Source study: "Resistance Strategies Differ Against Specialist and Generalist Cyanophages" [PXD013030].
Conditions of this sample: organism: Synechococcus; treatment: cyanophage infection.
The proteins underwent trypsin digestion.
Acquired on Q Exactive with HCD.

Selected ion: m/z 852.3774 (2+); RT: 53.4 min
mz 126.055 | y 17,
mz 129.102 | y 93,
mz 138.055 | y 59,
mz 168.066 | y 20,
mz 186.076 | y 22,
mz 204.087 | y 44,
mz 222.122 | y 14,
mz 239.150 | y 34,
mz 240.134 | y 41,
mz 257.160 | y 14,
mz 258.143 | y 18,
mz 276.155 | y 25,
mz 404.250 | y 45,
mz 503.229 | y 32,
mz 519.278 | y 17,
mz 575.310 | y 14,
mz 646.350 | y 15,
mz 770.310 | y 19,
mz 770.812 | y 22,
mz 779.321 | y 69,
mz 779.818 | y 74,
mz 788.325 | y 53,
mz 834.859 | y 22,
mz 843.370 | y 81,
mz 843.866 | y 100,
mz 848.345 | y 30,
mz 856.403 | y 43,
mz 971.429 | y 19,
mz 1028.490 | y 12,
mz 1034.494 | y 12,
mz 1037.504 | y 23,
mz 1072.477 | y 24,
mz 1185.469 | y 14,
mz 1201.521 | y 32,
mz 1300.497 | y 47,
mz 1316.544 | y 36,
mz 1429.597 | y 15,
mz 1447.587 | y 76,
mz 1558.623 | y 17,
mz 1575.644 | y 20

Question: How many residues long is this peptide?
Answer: Its length is 14 residues.

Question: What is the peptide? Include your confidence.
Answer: KQMDETDSSYDKEK
Confidence: 0.99

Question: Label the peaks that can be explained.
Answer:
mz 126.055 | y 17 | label ?,
mz 129.102 | y 93 | label y1-H2O,
mz 138.055 | y 59 | label ?,
mz 168.066 | y 20 | label ?,
mz 186.076 | y 22 | label ?,
mz 204.087 | y 44 | label ?,
mz 222.122 | y 14 | label ?,
mz 239.150 | y 34 | label b2-H2O,
mz 240.134 | y 41 | label b2-NH3,
mz 257.160 | y 14 | label b2,
mz 258.143 | y 18 | label y2-H2O,
mz 276.155 | y 25 | label y2,
mz 404.250 | y 45 | label y3,
mz 503.229 | y 32 | label b4,
mz 519.278 | y 17 | label y4,
mz 575.310 | y 14 | label ?,
mz 646.350 | y 15 | label ?,
mz 770.310 | y 19 | label b13-H2O^2,
mz 770.812 | y 22 | label b13-NH3^2,
mz 779.321 | y 69 | label b13^2,
mz 779.818 | y 74 | label y13-NH3^2,
mz 788.325 | y 53 | label y13^2,
mz 834.859 | y 22 | label ?,
mz 843.370 | y 81 | label prec-H2O^2,
mz 843.866 | y 100 | label prec-NH3^2,
mz 848.345 | y 30 | label b7,
mz 856.403 | y 43 | label y7,
mz 971.429 | y 19 | label y8,
mz 1028.490 | y 12 | label ?,
mz 1034.494 | y 12 | label ?,
mz 1037.504 | y 23 | label ?,
mz 1072.477 | y 24 | label y9,
mz 1185.469 | y 14 | label b10,
mz 1201.521 | y 32 | label y10,
mz 1300.497 | y 47 | label b11,
mz 1316.544 | y 36 | label y11,
mz 1429.597 | y 15 | label ?,
mz 1447.587 | y 76 | label y12,
mz 1558.623 | y 17 | label y13-NH3,
mz 1575.644 | y 20 | label y13